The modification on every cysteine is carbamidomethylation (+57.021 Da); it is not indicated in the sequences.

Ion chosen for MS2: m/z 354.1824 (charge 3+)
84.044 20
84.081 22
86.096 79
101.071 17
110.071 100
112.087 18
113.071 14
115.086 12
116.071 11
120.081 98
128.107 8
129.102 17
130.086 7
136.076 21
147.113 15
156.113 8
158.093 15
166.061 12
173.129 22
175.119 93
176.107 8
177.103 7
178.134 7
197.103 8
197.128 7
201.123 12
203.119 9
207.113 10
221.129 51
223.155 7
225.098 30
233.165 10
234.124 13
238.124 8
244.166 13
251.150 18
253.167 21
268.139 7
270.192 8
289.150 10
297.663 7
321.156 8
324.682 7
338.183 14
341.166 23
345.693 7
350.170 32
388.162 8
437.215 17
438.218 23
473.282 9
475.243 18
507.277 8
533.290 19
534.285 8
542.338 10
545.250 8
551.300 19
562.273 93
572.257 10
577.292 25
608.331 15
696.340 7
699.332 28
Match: TFLHSHYR
Estimated confidence: 0.99
Calculated mass: 1059.5250 Da; Mass error: +0.3 ppm; Explained intensity: 60%; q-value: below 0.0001; Source protein: Transcription elongation factor SPT6 (SPT6, S8ESH5); Location: 782-789; Taxon: Toxoplasma gondii
Fragment annotation: 86.096 imm. L/I, 110.071 imm. H, 112.087 imm. R-NH3, 120.081 imm. F, 136.076 imm. Y, 158.093 y1-NH3, 175.119 y1, 197.103 internal-HS-CO, 221.129 a2, 223.155 internal-LH-CO, 225.098 internal-HS, 238.124 y3²⁺, 251.150 internal-LH, 321.156 y2-NH3, 338.183 y2, 341.166 y5-H2O²⁺, 350.170 y5²⁺, 388.162 internal-SHY, 475.243 y3, 545.250 y4-NH3, 562.273 y4, 699.332 y5

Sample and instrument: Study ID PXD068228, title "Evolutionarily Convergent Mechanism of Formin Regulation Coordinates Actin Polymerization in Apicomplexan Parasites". Source organism: Toxoplasma gondii ME49. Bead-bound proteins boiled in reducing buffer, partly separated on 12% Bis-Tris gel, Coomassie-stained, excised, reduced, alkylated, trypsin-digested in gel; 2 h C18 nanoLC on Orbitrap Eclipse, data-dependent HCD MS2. Recorded for this sample: strain: ME49; extract: in-gel tryptic digest. Protease for the digest: trypsin. MS/MS acquired on Orbitrap Eclipse.